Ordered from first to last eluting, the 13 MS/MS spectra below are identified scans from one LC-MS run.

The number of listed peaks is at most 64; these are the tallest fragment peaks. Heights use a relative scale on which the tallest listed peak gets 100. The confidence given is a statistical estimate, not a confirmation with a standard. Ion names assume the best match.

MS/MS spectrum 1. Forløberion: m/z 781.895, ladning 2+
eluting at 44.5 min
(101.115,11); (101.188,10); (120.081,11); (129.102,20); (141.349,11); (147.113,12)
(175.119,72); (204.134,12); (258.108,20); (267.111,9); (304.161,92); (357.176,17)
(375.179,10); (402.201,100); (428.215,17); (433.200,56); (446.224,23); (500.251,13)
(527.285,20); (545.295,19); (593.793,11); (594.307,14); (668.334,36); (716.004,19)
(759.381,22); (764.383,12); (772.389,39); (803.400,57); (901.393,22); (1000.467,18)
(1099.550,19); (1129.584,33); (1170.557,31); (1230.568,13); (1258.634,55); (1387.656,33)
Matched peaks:
175.119	y1 +R
304.161	y2 +E
433.200	y3 +E
803.400	y6 +VRD
594.307	y10(2+)
446.224	b5
545.295	b6 +V
759.381	b8 +VD
1129.584	b11 +VRD
1258.634	b12 +E
1387.656	b13 +E
901.393	y7-NH3
1000.467	y8-NH3
500.251	y8-H2O(2+)
1099.550	y9-NH3
1170.557	y10-NH3
258.108	b3-H2O
357.176	b4-H2O
428.215	b5-H2O
527.285	b6-H2O
772.389	precursor-H2O(2+)
Interpretation: SSTVAVVDVRDEER isolated at M+1
Confidence: 0.99

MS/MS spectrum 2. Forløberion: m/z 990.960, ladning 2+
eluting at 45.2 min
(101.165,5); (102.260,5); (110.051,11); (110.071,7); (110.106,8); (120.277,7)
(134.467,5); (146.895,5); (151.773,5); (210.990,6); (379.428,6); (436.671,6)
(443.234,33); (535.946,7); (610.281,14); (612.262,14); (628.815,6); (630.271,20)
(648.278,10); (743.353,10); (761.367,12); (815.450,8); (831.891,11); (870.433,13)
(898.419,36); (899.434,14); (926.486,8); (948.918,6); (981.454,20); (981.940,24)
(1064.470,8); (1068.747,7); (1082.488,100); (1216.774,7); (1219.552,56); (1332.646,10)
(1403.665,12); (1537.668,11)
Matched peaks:
443.234	y4
1082.488	y9
1219.552	y10 +H
610.281	y10(2+)
1332.646	y11 +I
1403.665	y12 +A
831.891	y15(2+) +TGT
648.278	b7
761.367	b8 +I
898.419	b9 +H
1537.668	b14
1064.470	y9-H2O
630.271	b7-H2O
743.353	b8-H2O
870.433	a9
981.454	precursor-H2O(2+)
981.940	precursor-NH3(2+)
110.071	Imm-H
Interpretation: STETGTAIHPTYYDNGPR isolated at M+1
Confidence: 0.90

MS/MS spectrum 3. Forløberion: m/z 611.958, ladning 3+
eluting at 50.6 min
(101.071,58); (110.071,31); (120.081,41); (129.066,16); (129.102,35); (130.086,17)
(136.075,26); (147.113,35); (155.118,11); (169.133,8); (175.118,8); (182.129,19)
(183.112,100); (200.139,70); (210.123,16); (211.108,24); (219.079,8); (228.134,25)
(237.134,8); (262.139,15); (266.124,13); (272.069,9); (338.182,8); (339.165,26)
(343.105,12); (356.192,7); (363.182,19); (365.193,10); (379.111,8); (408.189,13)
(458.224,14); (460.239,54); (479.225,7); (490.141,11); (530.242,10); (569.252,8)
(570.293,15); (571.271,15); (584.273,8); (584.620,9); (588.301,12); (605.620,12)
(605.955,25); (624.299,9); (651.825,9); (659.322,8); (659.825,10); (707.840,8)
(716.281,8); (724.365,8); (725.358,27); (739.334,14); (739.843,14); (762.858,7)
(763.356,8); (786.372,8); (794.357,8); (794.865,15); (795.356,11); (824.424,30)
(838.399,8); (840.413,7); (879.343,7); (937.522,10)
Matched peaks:
147.113	y1 +K
262.139	y2 +D
363.182	y3 +T
460.239	y4 +P
588.301	y5 +Q
725.358	y6 +H
824.424	y7 +V
624.299	y10(2+) +M[+31.9898]FI
659.825	y11(2+) +A
739.843	y12(2+) +C[+57.0215]
228.134	b2 +QV
356.192	b3 +Q
129.102	y1-H2O
130.086	y1-NH3
570.293	y5-H2O
571.271	y5-NH3
794.865	y13-H2O(2+)
795.356	y13-NH3(2+)
210.123	b2-H2O
211.108	b2-NH3
338.182	b3-H2O
339.165	b3-NH3
569.252	b5-H2O
879.343	b7-H2O
101.071	a1
200.139	a2
605.955	precursor-H2O(3+)
237.134	internal VH
266.124	internal HQ
365.193	internal VHQ
110.071	Imm-H
120.081	Imm-F
Interpretation: QVQC[+57.0215]AM[+31.9898]FIVHQPTDK
Confidence: 0.90

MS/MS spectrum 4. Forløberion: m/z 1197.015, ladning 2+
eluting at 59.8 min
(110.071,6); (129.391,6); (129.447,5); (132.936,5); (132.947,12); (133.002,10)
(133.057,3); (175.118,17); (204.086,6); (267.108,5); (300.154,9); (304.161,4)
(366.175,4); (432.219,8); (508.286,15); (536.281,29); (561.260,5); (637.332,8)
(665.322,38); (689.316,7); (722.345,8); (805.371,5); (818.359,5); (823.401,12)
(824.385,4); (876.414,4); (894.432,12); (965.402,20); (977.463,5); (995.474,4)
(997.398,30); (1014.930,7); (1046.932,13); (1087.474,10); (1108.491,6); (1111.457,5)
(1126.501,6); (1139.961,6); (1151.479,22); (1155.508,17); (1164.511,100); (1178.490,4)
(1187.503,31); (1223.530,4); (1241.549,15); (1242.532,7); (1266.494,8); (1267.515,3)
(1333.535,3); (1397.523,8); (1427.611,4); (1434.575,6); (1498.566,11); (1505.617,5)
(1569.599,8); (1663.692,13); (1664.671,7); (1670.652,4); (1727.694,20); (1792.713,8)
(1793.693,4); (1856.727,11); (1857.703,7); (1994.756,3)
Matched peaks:
175.118	y1 +R
304.161	y2 +E
432.219	y3 +Q
561.260	y4 +E
689.316	y5 +Q
818.359	y6 +E
965.402	y7 +M[+15.9949]
1151.479	y8 +W
1266.494	y9 +D
1397.523	y10 +M
1498.566	y11 +T
1569.599	y12 +A
1670.652	y13 +T
1727.694	y14 +G
1856.727	y15 +E
997.398	y16(2+) +H
1046.932	y17(2+) +V
1111.457	y18(2+) +E
1139.961	y19(2+) +G
300.154	b3 +IGE
536.281	b5 +VH
665.322	b6 +E
722.345	b7 +G
823.401	b8 +T
894.432	b9 +A
995.474	b10 +T
1126.501	b11 +M
1241.549	b12 +D
1427.611	b13 +W
1087.474	y8-CH4SO
1333.535	y10-CH4SO
1505.617	y12-CH4SO
1663.692	y14-CH4SO
1014.930	y17-CH4SO(2+)
805.371	b8-H2O
876.414	b9-H2O
977.463	b10-H2O
1108.491	b11-H2O
1223.530	b12-H2O
508.286	a5
637.332	a6
1164.511	precursor-CH4SO(2+)
1187.503	precursor-H2O(2+)
267.108	internal HE
366.175	internal EVH
110.071	Imm-H
Interpretation: IGEVHEGTATMDWM[+15.9949]EQEQER isolated at M+1
Confidence: 0.98

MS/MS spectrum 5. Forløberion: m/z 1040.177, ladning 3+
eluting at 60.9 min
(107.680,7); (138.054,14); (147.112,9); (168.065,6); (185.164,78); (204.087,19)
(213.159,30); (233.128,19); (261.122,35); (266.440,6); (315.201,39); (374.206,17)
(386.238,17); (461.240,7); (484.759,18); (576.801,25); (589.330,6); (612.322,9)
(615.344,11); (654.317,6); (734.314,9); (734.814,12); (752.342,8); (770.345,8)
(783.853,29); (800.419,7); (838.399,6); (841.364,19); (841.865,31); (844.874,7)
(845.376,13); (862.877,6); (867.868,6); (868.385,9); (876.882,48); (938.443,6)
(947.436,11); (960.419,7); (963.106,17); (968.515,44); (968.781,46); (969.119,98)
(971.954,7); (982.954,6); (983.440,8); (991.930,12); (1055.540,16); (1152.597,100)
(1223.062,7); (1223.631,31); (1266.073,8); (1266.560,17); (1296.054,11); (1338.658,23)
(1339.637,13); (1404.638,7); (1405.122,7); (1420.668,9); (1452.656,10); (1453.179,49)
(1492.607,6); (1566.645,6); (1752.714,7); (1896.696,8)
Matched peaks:
147.112	y1 +K
315.201	y3 +PA
386.238	y4 +A
615.344	y6 +TQ
800.419	y8 +GQ
968.515	y10 +PA
484.759	y10(2+)
1055.540	y11 +S
1152.597	y12 +P
576.801	y12(2+)
1223.631	y13 +A
612.322	y13(2+)
1338.658	y14 +D
971.954	y19(2+)
1266.073	y24(2+)
968.781	y27(3+) +PYL
213.159	b2 +LV
947.436	b16(2+)
982.954	b17(2+) +A
938.443	b16-H2O(2+)
185.164	a2
233.128	internal PY-CO
261.122	internal PY
374.206	internal PYL
461.240	internal PYLS
589.330	internal PYLSK
969.119	y27(3+) 13C
Interpretation: LVPYLSKEEDKDM[+15.9949]DVDAPSPAGQTQAPAK isolated at M+2
Confidence: 0.90

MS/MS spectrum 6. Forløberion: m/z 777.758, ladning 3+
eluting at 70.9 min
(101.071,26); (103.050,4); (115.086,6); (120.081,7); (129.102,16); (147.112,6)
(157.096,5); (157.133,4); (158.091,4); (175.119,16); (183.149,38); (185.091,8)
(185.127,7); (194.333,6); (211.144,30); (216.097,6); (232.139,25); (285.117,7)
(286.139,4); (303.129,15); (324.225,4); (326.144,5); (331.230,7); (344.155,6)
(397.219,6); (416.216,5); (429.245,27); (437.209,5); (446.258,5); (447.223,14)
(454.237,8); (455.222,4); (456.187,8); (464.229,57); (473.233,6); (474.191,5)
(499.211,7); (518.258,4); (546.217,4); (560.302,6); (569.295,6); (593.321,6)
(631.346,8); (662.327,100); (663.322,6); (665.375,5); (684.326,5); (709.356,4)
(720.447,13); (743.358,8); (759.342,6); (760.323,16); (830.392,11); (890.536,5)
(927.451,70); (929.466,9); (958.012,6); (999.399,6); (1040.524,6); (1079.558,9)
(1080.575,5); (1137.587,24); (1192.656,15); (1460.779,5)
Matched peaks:
147.112	y1 +K
429.245	y4 +PGQ
743.358	y7 +GEQ
830.392	y8 +S
927.451	y9 +P
464.229	y9(2+)
1040.524	y10 +L
1137.587	y11 +P
569.295	y11(2+)
1460.779	y14 +PLI
303.129	b3 +SSQ
416.216	b4 +L
473.233	b5 +G
684.326	b7 +PN
1079.558	b11
1192.656	b12 +I
129.102	y1-H2O
560.302	y11-H2O(2+)
285.117	b3-H2O
455.222	b5-H2O
324.225	internal PLI
326.144	internal GPNG
397.219	internal PNGK
499.211	internal PSGEQ
101.071	Imm-Q
Interpretation: SSQLGPNGKPLIPLPSGEQPGQK isolated at M+2
Confidence: 0.98

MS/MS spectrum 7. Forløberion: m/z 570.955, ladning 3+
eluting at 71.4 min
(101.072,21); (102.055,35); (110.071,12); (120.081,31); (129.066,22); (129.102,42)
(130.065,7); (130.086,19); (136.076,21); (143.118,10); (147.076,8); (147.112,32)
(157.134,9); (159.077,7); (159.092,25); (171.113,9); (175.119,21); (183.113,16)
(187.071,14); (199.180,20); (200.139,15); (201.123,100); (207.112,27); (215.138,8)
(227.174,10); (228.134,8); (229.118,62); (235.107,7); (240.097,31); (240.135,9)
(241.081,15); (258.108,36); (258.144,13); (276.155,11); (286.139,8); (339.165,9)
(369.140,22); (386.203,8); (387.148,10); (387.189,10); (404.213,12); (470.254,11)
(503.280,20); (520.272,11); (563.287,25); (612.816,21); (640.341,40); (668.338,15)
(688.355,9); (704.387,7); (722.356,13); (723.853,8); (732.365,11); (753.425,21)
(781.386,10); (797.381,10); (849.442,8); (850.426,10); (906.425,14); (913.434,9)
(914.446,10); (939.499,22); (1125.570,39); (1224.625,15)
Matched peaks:
147.112	y1 +K
276.155	y2 +E
404.213	y3 +Q
503.280	y4 +V
640.341	y5 +H
753.425	y6 +L
939.499	y7 +W
470.254	y7(2+)
1125.570	y9 +GE
563.287	y9(2+)
1224.625	y10 +V
612.816	y10(2+)
229.118	b2 +VE
129.102	y1-H2O
130.086	y1-NH3
258.144	y2-H2O
386.203	y3-H2O
387.189	y3-NH3
668.338	y11-NH3(2+)
732.365	y12-H2O(2+)
797.381	y13-NH3(2+)
201.123	a2
159.077	internal GE-CO
187.071	internal GE
200.139	internal QV-CO
228.134	internal QV
240.097	internal EQ-H2O
258.108	internal EQ
286.139	internal VGE
369.140	internal EEQ-H2O
387.148	internal EEQ
101.072	Imm-Q
102.055	Imm-E
110.071	Imm-H
159.092	Imm-W
Interpretation: VEEQVGEWLHVQEK isolated at M+1
Confidence: 0.99

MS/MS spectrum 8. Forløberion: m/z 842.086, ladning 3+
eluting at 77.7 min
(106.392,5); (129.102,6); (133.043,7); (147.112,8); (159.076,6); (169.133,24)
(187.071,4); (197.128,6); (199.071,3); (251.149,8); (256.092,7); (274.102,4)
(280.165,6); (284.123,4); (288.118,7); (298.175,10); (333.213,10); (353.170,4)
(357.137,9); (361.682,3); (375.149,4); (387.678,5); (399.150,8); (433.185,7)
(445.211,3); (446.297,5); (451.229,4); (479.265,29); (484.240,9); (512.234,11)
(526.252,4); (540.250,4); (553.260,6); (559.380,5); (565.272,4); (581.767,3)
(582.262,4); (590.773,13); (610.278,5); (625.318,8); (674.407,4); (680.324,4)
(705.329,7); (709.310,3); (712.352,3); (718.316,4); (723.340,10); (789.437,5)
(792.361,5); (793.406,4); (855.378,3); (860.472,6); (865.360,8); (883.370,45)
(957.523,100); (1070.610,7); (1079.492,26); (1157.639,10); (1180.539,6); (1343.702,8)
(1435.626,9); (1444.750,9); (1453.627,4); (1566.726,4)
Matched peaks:
147.112	y1 +K
333.213	y3 +SV
446.297	y4 +I
559.380	y5 +L
674.407	y6 +D
789.437	y7 +D
860.472	y8 +A
957.523	y9 +P
479.265	y9(2+)
1070.610	y10 +L
1157.639	y11 +S
1343.702	y13 +GE
1444.750	y14 +T
251.149	b2 +HL
451.229	b4 +AE
565.272	b5 +N
723.340	b7 +GT
883.370	b8 +C[+57.0215]
1079.492	b10 +PV
540.250	b10(2+)
1180.539	b11 +T
590.773	b11(2+)
1453.627	b14 +GES
1566.726	b15 +L
129.102	y1-H2O
705.329	b7-H2O
353.170	b7-H2O(2+)
865.360	b8-H2O
433.185	b8-H2O(2+)
581.767	b11-H2O(2+)
582.262	b11-NH3(2+)
610.278	b12-H2O(2+)
1435.626	b14-H2O
718.316	b14-H2O(2+)
855.378	a8
159.076	internal GT
169.133	internal PV-CO
187.071	internal GE
197.128	internal PV
256.092	internal GES-H2O
274.102	internal GES
280.165	internal PVT-H2O
284.123	internal PAD
288.118	internal TGE
298.175	internal PVT
375.149	internal TGES
399.150	internal PADD
484.240	internal PVTGE
512.234	internal PADDL
625.318	internal PADDLI
133.043	Imm-C(cam)
Interpretation: HLAENGTC[+57.0215]PVTGESLPADDLISVK isolated at M+1
Confidence: 0.99

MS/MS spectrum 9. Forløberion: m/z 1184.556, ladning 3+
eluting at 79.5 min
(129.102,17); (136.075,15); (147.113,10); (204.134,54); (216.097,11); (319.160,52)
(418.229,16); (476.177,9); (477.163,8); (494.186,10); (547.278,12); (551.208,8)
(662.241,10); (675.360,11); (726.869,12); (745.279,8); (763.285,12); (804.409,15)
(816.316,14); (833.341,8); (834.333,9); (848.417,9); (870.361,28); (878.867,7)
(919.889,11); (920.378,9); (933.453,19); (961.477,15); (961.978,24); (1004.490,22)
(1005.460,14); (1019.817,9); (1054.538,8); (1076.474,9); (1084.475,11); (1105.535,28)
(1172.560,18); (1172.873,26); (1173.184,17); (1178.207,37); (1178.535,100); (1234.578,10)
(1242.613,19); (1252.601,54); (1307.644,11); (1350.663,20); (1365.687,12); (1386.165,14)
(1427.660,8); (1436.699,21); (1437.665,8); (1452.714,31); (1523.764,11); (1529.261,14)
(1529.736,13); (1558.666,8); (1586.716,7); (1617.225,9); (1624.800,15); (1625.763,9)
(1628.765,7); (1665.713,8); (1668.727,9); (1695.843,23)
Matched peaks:
147.113	y1 +K
204.134	y2 +G
319.160	y3 +N[+0.9840]
418.229	y4 +V
547.278	y5 +E
675.360	y6 +K
804.409	y7 +E
933.453	y8 +E
1004.490	y9 +A
1105.535	y10 +T
1252.601	y11 +F
1365.687	y12 +I
1452.714	y13 +S
726.869	y13(2+)
1523.764	y14 +A
1624.800	y15 +T
1695.843	y16 +A
848.417	y16(2+)
1054.538	y20(2+)
1242.613	y24(2+)
1350.663	y26(2+) +SE
1386.165	y27(2+) +A
1436.699	y28(2+) +T
216.097	b2 +QS
494.186	b4 +YD
551.208	b5 +G
878.867	b17(2+)
129.102	y1-H2O
1234.578	y11-H2O
476.177	b4-H2O
477.163	b4-NH3
662.241	b6-NH3
763.285	b7-NH3
833.341	b8-H2O
834.333	b8-NH3
920.378	b9-H2O
870.361	b17-NH3(2+)
919.889	b18-NH3(2+)
1005.460	b20-H2O(2+)
1084.475	b22-H2O(2+)
1178.207	precursor-H2O(3+)
1178.535	precursor-NH3(3+)
136.075	Imm-Y
Interpretation: QSYDGQTASEGGFDKNAVATASIFTAEEKEVN[+0.9840]GK isolated at M+1
Confidence: 0.90

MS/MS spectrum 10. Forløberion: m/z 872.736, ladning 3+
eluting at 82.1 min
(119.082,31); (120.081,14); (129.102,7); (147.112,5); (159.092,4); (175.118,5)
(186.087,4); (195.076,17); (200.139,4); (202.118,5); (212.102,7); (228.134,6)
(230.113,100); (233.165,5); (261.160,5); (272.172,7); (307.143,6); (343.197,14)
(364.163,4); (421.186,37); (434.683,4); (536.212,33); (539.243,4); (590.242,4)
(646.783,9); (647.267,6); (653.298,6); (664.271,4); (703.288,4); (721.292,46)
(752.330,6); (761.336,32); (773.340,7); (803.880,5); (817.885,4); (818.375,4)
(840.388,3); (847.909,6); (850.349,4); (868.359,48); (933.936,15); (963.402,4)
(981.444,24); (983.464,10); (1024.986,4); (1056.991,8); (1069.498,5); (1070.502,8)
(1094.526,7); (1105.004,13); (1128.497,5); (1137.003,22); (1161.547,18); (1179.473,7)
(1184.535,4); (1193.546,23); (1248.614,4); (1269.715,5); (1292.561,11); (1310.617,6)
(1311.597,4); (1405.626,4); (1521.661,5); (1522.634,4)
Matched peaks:
147.112	y1 +K
307.143	y2 +C[+57.0215]
364.163	y3 +G
421.186	y4 +G
536.212	y5 +N[+0.9840]
664.271	y6 +Q
721.292	y7 +G
868.359	y8 +F
434.683	y8(2+)
981.444	y9 +L
1094.526	y10 +I
847.909	y15(2+)
933.936	y17(2+) +GD
983.464	y18(2+) +V
1056.991	y19(2+) +M[+15.9949]
1137.003	y20(2+) +C[+57.0215]
1193.546	y21(2+) +I
230.113	b2 +TQ
343.197	b3 +I
539.243	b9(2+)
653.298	b11(2+) +LD
1521.661	b13 +TD
761.336	b13(2+)
817.885	b14(2+) +I
129.102	y1-H2O
1024.986	y19-CH4SO(2+)
1105.004	y20-CH4SO(2+)
1128.497	y20-NH3(2+)
1161.547	y21-CH4SO(2+)
1184.535	y21-H2O(2+)
212.102	b2-H2O
752.330	b13-H2O(2+)
202.118	a2
186.087	internal GQ
233.165	internal LF-CO
261.160	internal LF
120.081	Imm-F
Interpretation: TQIC[+57.0215]M[+15.9949]VGDRLDTDILFGQN[+0.9840]GGC[+57.0215]K isolated at M+1
Confidence: 0.90

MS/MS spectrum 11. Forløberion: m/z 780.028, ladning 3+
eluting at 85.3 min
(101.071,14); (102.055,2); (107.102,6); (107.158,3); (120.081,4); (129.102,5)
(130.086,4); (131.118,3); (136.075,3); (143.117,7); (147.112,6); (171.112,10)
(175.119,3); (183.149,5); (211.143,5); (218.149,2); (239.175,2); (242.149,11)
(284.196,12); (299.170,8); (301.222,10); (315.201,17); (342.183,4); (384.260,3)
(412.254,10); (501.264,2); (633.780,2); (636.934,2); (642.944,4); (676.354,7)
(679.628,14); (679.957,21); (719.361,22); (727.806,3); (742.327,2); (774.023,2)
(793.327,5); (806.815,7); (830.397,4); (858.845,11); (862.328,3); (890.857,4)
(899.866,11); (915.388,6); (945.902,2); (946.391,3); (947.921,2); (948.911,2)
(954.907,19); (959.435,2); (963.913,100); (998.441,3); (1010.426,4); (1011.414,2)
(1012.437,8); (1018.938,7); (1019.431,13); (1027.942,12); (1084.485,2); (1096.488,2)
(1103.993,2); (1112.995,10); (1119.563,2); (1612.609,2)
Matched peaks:
147.112	y1 +K
218.149	y2 +A
315.201	y3 +P
501.264	y5 +GE
830.397	y9
959.435	y10 +E
727.806	y15(2+)
793.327	y16(2+) +M
858.845	y17(2+) +M
915.388	y18(2+) +I
963.913	y19(2+) +P
1027.942	y20(2+) +Q
1084.485	y21(2+) +I
1112.995	y22(2+) +G
742.327	y22(3+)
171.112	b2 +LG
284.196	b3 +I
412.254	b4 +Q
129.102	y1-H2O
130.086	y1-NH3
954.907	y19-H2O(2+)
1018.938	y20-H2O(2+)
1019.431	y20-NH3(2+)
1103.993	y22-H2O(2+)
143.117	a2
384.260	a4
774.023	precursor-H2O(3+)
183.149	internal PI-CO
211.143	internal PI
242.149	internal IQ
299.170	internal GIQ
342.183	internal PIM
101.071	Imm-Q
102.055	Imm-E
Interpretation: LGIQPIMMSAGELESGNAGEPAK plus a calcium ion in place of two protons (+37.947 Da), site not determined
Confidence: 0.90

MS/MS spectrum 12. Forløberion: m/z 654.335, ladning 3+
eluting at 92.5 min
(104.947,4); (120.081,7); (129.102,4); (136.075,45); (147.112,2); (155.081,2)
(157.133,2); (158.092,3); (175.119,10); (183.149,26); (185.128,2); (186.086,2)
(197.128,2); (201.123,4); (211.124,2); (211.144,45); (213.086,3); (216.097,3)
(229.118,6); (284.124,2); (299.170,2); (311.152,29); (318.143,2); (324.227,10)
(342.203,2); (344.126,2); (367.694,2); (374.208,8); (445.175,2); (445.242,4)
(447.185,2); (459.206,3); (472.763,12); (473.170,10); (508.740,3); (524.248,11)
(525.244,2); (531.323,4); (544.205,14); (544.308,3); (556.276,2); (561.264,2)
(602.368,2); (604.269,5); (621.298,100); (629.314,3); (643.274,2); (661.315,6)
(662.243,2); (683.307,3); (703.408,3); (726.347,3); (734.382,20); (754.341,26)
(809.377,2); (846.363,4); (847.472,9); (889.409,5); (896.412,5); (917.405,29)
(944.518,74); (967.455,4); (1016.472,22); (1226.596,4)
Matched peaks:
175.119	y1 +R
524.248	y4 +GYE
621.298	y5 +P
311.152	y5(2+)
734.382	y6 +L
367.694	y6(2+)
847.472	y7 +L
944.518	y8 +P
472.763	y8(2+)
284.124	b3 +APD
544.205	b5 +ME
754.341	b7 +PL
917.405	b8 +Y
1016.472	b9 +V
158.092	y1-NH3
604.269	y5-NH3
726.347	a7
889.409	a8
155.081	internal PG
183.149	internal PL-CO
197.128	internal VP
211.144	internal PL
213.086	internal PD
318.143	internal PGY
324.227	internal PLL
344.126	internal PDM
374.208	internal PLY
447.185	internal PGYE
473.170	internal PDME
683.307	internal PDMEPL
136.075	Imm-Y
Interpretation: APDMEPLYVPLLPGYER isolated at M+1
Confidence: 0.99

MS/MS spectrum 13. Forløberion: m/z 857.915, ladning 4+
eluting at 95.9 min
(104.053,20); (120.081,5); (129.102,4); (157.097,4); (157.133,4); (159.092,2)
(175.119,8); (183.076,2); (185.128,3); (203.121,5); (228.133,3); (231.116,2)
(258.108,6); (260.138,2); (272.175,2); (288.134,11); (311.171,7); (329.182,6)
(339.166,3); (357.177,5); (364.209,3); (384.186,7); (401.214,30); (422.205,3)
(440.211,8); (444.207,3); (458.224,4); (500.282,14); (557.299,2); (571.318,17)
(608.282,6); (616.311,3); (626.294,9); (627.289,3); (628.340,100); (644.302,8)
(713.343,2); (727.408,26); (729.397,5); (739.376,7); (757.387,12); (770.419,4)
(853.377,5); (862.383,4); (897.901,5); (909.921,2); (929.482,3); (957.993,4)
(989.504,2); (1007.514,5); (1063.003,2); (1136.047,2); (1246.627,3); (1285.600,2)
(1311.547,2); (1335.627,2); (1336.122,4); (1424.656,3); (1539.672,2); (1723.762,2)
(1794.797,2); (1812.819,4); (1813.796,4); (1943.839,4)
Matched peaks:
175.119	y1 +R
401.214	y3 +PE
500.282	y4 +V
571.318	y5 +A
628.340	y6 +G
727.408	y7 +V
364.209	y7(2+)
929.482	y9 +AM
1136.047	y20(2+)
1335.627	y24(2+)
258.108	b3 +EAG
357.177	b4 +V
458.224	b5 +T
644.302	b6 +W
757.387	b7 +I
384.186	y3-NH3
183.076	b2-H2O
339.166	b4-H2O
440.211	b5-H2O
626.294	b6-H2O
739.376	b7-H2O
1813.796	b16-H2O
329.182	a4
616.311	a6
729.397	a7
129.102	internal GV-CO
157.097	internal GV
203.121	internal MV-CO
228.133	internal AGV
231.116	internal MV
260.138	internal TW-CO
288.134	internal TW
104.053	Imm-M
120.081	Imm-F
159.092	Imm-W
1336.122	y24(2+) 13C
Interpretation: EAGVTWIPSNTFSYYDHVLDTTAMVGAVPER isolated at M+2
Confidence: 0.90

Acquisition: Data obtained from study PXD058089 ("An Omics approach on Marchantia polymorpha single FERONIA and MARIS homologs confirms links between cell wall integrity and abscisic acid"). Species of origin: Marchantia polymorpha. The sample: run type: fraction series; material: thallus with rhizoids; pooled conditions: Tak-1, Tak-2, Mpfer-1, Mpmri-1; extract: strong cation exchange fractionation; fraction: SCX fraction 7. Cleavage enzyme: trypsin. Data were collected with HCD fragmentation on Q Exactive Plus.